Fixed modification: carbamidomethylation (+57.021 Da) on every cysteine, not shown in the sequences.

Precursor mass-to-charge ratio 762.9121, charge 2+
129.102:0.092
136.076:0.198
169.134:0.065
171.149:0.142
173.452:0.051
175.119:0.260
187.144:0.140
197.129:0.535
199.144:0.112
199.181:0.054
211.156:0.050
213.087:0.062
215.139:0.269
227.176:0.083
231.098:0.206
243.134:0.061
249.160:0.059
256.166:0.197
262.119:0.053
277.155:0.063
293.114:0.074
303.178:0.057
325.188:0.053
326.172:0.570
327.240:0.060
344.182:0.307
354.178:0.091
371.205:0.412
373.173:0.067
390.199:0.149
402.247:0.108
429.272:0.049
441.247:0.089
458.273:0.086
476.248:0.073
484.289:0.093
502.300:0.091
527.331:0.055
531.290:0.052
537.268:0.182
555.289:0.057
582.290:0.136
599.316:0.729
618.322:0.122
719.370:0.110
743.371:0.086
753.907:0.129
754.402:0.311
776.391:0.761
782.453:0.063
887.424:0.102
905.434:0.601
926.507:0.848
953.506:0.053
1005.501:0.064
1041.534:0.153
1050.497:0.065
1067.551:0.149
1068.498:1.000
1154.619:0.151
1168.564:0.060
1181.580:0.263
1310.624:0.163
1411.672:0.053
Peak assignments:
y1 175.119
y4 458.273
y7 782.453
y9 926.507
y10 1041.534
y11 1154.619
b3 371.205
b4 484.289
b5 599.316
b7 743.371
b9 953.506
b10 1067.551
y4-NH3 441.247
y5-NH3 555.289
b3-NH3 354.178
b5-NH3 582.290
p-H2O(2+) 753.907
p-NH3(2+) 754.402
int. PIN 325.188
int. IN(deam)GS 373.173
Candidate peptides:
* RVDIN(deam)GSPINPVSR: 0.99
PTMs: deamidation on N5
Formula: C64H109N21O22
Theoretical neutral mass: 1523.8056 Da
Error: +2.6 ppm

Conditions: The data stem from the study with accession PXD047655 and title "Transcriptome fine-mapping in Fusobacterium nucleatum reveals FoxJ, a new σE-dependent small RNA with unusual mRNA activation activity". The sample was sourced from Fusobacterium nucleatum subsp. nucleatum ATCC 23726. Sample conditions: strain: ATCC 23726; material: cells; genome: NZ_CP028109.1. Proteins were digested with trypsin. Instrument used: Orbitrap Fusion. Fragmentation used: HCD.